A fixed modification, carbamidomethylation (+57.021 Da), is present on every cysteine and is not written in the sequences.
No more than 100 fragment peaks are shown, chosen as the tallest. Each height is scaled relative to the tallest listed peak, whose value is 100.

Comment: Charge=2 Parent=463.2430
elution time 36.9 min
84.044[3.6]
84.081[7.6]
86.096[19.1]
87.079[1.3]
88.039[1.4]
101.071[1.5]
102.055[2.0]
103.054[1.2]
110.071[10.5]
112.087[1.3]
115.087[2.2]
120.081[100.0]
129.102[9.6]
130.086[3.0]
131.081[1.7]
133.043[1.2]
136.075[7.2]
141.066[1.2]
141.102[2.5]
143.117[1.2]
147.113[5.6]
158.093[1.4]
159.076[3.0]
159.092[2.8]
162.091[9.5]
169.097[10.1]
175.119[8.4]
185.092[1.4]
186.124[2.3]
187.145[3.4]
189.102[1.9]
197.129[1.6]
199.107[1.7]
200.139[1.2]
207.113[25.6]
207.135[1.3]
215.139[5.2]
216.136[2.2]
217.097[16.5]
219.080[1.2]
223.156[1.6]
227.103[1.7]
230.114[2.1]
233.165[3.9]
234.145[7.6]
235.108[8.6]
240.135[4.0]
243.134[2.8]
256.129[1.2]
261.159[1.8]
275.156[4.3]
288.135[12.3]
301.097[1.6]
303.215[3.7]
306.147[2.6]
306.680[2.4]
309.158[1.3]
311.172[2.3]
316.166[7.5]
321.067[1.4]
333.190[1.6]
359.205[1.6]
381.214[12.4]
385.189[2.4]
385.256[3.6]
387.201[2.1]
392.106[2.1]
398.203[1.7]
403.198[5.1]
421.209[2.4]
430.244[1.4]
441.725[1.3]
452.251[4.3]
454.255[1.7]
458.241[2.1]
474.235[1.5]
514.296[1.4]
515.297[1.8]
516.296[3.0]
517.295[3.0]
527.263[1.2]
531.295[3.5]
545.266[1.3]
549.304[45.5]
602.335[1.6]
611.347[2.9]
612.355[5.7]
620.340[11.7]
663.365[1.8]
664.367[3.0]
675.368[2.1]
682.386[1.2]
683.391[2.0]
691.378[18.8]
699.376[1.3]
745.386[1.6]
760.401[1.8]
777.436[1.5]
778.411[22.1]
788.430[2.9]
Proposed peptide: FSAAPAFSK (99%)
Mods: none
Chemical formula: C44H64N10O12
Explained intensity: 67%
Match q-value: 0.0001
Observed mass: 924.471 Da
Residues the ladder does not order: none
Peak identities:
84.081 → Imm-K-NH3
120.081 → Imm-F
129.102 → y1-H2O
130.086 → y1-NH3
131.081 → SA-CO internal
141.066 → SA-H2O internal
141.102 → AP-CO internal
147.113 → y1
159.076 → SA internal
169.097 → AP internal
207.113 → a2
216.136 → y2-H2O
217.097 → b2-H2O
230.114 → SAA internal
234.145 → y2
235.108 → b2
240.135 → AAP internal
275.156 → y5²⁺
288.135 → b3-H2O
306.147 → b3
311.172 → AAPA internal
316.166 → PAF internal
381.214 → y3
387.201 → APAF internal
403.198 → PAFS internal
452.251 → y4
474.235 → b5
527.263 → b6-H2O
531.295 → y5-H2O
549.304 → y5
602.335 → y6-H2O
620.340 → y6
691.378 → y7
760.401 → y8-H2O
778.411 → y8

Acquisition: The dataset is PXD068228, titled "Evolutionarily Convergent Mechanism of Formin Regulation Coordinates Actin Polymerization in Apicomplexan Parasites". Species: Toxoplasma gondii ME49. Digestion protease: trypsin. Source instrument: Orbitrap Eclipse.